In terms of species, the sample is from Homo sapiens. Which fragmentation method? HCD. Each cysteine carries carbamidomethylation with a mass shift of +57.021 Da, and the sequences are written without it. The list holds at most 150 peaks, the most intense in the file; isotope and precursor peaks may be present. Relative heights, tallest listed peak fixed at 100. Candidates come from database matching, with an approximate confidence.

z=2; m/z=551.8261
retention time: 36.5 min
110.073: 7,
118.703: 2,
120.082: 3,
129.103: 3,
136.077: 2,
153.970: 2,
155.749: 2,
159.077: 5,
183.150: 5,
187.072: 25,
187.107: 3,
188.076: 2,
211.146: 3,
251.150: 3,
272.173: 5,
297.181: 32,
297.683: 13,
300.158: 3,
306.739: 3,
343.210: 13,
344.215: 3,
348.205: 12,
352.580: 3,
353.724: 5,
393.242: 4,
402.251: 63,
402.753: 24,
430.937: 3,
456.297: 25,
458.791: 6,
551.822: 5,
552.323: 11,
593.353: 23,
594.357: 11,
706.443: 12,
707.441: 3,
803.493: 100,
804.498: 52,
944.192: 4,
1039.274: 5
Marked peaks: {"272.17": "y2", "343.21": "y3", "456.30": "y4", "593.35": "y5", "297.18": "y5++", "706.44": "y6", "353.72": "y6++", "803.49": "y7", "402.25": "y7++", "458.79": "y8++", "187.07": "b2", "300.16": "b3", "159.08": "a2", "551.82": "precursor++", "183.15": "internal LP-CO", "211.15": "internal LP", "251.15": "internal LH", "348.21": "internal PLH", "110.07": "immonium H", "188.08": "b2 isotope", "297.68": "y5++ isotope", "344.22": "y3 isotope", "402.75": "y7++ isotope", "594.36": "y5 isotope", "707.44": "y6 isotope", "804.50": "y7 isotope"}
First choice: DALPLHIAPR (prob. 99%)
Modified residues: none | Calculated mass: 1101.6295 Da | Bond coverage: 7 of 9 | Source protein: E3 ubiquitin-protein ligase ZNRF1 (ZNRF1, Q8ND25) | Position in protein: 126-135 | Observed mass: 1101.638 Da | Order not shown by the fragments: D1-A2, P9-R10